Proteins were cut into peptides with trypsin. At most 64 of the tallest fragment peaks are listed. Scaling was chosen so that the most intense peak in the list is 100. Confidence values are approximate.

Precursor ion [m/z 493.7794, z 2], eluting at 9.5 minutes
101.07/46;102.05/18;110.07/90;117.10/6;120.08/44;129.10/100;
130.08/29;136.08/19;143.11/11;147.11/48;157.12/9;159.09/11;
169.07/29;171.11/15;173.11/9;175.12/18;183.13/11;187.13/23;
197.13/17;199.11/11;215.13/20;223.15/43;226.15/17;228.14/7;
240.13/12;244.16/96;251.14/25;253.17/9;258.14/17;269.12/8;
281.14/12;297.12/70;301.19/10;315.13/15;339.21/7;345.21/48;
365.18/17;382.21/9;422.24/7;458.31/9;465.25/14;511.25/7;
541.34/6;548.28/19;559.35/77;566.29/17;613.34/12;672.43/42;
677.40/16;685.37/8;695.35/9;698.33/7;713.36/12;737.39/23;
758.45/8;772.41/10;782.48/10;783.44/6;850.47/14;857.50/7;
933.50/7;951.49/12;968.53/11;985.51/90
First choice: EGQITITPK
Posterior probability: 99%
Formula: C43H75N11O15
Calculated monoisotopic mass: 985.5444 Da
Error: -0.2 ppm
Explained intensity: 31%
Cleavages seen: 7 of 8
Annotated peaks:
101.07/46 ?;102.05/18 a1;110.07/90 ?;117.10/6 ?;120.08/44 ?;129.10/100 ?;
130.08/29 ?;136.08/19 ?;143.11/11 ?;147.11/48 y1;157.12/9 ?;159.09/11 ?;
169.07/29 ?;171.11/15 ?;173.11/9 ?;175.12/18 ?;183.13/11 ?;187.13/23 ?;
197.13/17 ?;199.11/11 ?;215.13/20 ?;223.15/43 ?;226.15/17 ?;228.14/7 ?;
240.13/12 ?;244.16/96 y2;251.14/25 ?;253.17/9 ?;258.14/17 ?;269.12/8 ?;
281.14/12 ?;297.12/70 b3-18;301.19/10 ?;315.13/15 b3;339.21/7 ?;345.21/48 y3;
365.18/17 ?;382.21/9 ?;422.24/7 ?;458.31/9 y4;465.25/14 ?;511.25/7 b5-18;
541.34/6 y5-18;548.28/19 ?;559.35/77 y5;566.29/17 ?;613.34/12 ?;672.43/42 y6;
677.40/16 ?;685.37/8 ?;695.35/9 ?;698.33/7 ?;713.36/12 ?;737.39/23 ?;
758.45/8 ?;772.41/10 ?;782.48/10 y7-18;783.44/6 ?;850.47/14 ?;857.50/7 y8;
933.50/7 ?;951.49/12 ?;968.53/11 ?;985.51/90 ?
Further peaks fit a co-eluting peptide: HIDVTFQK, charge 2, m/z 494.27; its peaks: 422.24 is y3, 465.25 is b4, 566.29 is b5, 713.36 is b6, 737.39 is y6, 850.47 is y7